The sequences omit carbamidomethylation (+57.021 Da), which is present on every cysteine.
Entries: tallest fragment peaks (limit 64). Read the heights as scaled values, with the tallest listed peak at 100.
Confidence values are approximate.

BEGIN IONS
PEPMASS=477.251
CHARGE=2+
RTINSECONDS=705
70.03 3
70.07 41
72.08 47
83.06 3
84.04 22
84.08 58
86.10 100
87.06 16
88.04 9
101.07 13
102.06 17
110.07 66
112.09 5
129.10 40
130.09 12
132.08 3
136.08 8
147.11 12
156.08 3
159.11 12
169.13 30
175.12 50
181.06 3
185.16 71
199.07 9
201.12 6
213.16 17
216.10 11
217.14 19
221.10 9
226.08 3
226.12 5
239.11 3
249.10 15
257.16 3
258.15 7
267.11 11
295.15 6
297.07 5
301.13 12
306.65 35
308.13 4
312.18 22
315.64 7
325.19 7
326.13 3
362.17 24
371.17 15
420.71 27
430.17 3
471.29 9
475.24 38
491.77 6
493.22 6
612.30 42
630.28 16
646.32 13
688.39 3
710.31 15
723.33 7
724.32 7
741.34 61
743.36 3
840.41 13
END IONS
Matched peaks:
imm(V) 72.08
imm(E-H2O) 84.04
imm(L/I) 86.10
imm(E) 102.06
imm(H) 110.07
imm(R-NH3) 112.09
imm(Y) 136.08
y1 175.12
a2 185.16
b2 213.16
int(EH-CO) 239.11
int(EH-H2O) 249.10
int(EH) 267.11
y2-NH3 295.15
int(HY) 301.13
y4(2+) 306.65
y2 312.18
y5-H2O(2+) 362.17
y5(2+) 371.17
y6(2+) 420.71
int(EHY) 430.17
y3 475.24
y4 612.30
y5-H2O 723.33
y5-NH3 724.32
y5 741.34
y6 840.41
Match: LVEHYHR [0.99]
Mods: none
Monoisotopic mass: 952.4879 Da
Matched intensity: 63%
Protein match: Tyrosine-protein kinase (MEDL_33997, A0A8S3SQZ9)
Location: 406-412
Taxon: Mytilus edulis
Observed mass: 952.487 Da

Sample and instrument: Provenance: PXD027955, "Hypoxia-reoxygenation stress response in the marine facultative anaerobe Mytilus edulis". The sample was sourced from Mytilus edulis. Conditions of this sample: material: digestive gland mitochondria; extract: phosphoprotein enrichment; treatment: hypoxia-reoxygenation (10 min anoxia, 15 min reoxygenation). The enzyme used for digestion was trypsin. MS/MS acquired on Q Exactive.